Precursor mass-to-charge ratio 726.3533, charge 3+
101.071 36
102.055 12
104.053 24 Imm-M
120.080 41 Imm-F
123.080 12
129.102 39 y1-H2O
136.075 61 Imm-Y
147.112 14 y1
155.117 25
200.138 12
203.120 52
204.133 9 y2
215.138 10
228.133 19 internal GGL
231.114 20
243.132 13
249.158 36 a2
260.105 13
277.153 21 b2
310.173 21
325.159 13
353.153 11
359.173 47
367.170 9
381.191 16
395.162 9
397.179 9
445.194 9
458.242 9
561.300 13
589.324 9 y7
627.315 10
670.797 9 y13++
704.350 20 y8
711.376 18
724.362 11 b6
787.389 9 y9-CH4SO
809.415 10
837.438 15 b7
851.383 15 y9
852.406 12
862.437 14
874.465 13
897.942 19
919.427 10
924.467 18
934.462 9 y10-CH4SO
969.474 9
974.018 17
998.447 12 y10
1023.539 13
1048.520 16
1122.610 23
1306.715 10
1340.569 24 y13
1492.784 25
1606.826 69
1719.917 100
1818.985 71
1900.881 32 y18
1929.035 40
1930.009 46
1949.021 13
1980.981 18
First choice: IYFGKDIPNMFM[+15.9949]DSAGGLGK, 0.90
Modifications: oxidation on M12; Molecular formula: C98H149N23O29S2; Calculated mass: 2176.0333 Da; Bond coverage: 9 of 19; From protein: Erlin-2 (Erlin2, Q8BFZ9); Location: 295-314; Measured neutral mass: 2176.038 Da

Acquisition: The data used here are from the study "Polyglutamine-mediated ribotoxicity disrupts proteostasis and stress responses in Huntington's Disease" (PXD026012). Organisms in this study: Homo sapiens and Mus musculus. The sample: method: HCD, Orbitrap MS/MS peak list (MaxQuant). The protease used was trypsin. Fragment peaks have been charge-reduced to 1+ wherever their charge could be determined.